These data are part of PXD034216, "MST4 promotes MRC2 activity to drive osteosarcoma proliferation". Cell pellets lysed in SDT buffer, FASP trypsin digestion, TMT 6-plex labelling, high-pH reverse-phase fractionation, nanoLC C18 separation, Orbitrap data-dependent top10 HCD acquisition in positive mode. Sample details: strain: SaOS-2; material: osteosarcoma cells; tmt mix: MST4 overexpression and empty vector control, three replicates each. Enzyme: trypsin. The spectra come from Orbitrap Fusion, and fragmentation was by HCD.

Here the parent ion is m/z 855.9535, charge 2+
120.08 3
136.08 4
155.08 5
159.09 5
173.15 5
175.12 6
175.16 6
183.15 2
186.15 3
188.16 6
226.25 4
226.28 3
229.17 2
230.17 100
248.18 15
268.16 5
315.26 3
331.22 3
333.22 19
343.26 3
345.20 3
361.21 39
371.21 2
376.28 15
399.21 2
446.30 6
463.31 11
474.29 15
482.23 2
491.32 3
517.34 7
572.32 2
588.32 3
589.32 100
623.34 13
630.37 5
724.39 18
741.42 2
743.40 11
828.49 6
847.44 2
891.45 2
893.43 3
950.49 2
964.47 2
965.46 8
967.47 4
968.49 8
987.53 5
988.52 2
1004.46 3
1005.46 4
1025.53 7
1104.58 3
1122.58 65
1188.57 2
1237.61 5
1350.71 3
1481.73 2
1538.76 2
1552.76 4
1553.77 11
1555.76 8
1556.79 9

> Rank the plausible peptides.
[TMT6plex]-MLDPGLMTC[Carbamidomethyl]SK[TMT6plex], 0.99

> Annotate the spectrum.
155.08 int. PG; 230.17 intact tag; 268.16 int. PGL; 333.22 a1; 361.21 b1; 376.28 y1; 399.21 int. PGLM; 446.30 a2; 463.31 y2; 474.29 b2; 589.32 b3; 623.34 y3; 724.39 y4; 743.40 b5; 847.44 precursor-NH3²⁺; 987.53 b7; 1025.53 y7; 1104.58 y8-H2O; 1122.58 y8; 1237.61 y9; 1350.71 y10

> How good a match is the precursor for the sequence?
With a calculated m/z of 855.9533, the error comes to +0.3 ppm.

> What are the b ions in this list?
b1, b2, b3, b5 and b7.

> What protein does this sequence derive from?
CCAAT/enhancer-binding protein zeta (CEBPZ, Q03701), residues 552 to 562.

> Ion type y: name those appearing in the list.
y1, y2, y3, y4, y7, y8, y9 and y10.